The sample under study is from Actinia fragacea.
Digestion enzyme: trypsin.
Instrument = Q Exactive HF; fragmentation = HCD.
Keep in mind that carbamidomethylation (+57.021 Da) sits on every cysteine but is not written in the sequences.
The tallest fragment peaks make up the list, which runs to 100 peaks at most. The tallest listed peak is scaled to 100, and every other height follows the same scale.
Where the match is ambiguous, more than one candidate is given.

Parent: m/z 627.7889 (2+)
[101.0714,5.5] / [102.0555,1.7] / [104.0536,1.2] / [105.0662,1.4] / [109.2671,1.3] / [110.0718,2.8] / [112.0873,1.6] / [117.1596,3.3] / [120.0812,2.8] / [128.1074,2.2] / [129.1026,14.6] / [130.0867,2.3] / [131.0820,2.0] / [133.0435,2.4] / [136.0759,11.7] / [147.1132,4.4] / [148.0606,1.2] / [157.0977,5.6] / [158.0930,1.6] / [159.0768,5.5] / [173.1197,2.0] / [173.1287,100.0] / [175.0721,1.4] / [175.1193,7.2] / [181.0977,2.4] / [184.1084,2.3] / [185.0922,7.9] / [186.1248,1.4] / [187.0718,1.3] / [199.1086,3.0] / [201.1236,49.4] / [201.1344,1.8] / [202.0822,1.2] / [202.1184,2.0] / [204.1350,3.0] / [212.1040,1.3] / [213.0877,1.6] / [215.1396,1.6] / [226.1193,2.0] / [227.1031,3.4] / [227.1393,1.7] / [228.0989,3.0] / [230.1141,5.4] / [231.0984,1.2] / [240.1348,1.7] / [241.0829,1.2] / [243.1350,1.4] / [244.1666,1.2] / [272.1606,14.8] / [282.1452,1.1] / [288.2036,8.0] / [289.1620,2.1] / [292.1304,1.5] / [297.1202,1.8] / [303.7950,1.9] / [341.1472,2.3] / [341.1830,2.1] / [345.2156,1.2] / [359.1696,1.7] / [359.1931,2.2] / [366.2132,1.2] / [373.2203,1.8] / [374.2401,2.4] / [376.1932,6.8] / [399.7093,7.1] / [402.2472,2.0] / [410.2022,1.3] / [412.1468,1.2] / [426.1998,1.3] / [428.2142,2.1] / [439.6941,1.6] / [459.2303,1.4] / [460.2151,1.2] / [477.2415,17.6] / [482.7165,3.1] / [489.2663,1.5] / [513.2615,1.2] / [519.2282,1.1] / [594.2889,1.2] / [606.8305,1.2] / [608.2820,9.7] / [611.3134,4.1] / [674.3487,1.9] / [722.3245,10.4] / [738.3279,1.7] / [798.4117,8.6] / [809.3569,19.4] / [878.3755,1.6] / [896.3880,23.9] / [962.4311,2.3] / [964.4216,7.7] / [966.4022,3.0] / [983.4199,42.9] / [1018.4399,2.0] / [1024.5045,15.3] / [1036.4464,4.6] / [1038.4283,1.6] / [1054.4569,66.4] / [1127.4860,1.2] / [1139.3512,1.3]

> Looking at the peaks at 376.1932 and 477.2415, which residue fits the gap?
The observed gap, 101.0483, agrees with the residue mass of threonine (T), 101.0477.

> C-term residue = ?
R = arginine.

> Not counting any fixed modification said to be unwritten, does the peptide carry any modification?
No.

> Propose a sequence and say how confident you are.
1. SIASSSNMTSNR, probable, 90%

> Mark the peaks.
- 173.1287: a2
- 1054.4569: y10
- 201.1236: b2
- 983.4199: y9
- 896.3880: y8
- 809.3569: y7
- 477.2415: y4
- 272.1606: b3
- 722.3245: y6
- 608.2820: y5
- 175.1193: y1
- 376.1932: y3
- 159.0768: internal AS
- 1036.4464: y10-H2O
- 359.1931: b4
- 289.1620: y2
- 428.2142: b5-H2O
- 341.1830: b4-H2O
- 131.0820: internal AS-CO
- 359.1696: y3-NH3
- 439.6941: y8-H2O(2+)
- 878.3755: y8-H2O
- 158.0930: y1-NH3
- 112.0873: imm. R-NH3
- 459.2303: y4-H2O
- 175.0721: internal SS
- 202.0822: internal SN
- 244.1666: a3
- 104.0536: imm. M
- 460.2151: y4-NH3

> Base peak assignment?
m/z 173.1287 corresponds to a2, i.e. the first 2 residues (SI), charge 1+, minus CO.

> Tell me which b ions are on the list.
b2, b3 and b4.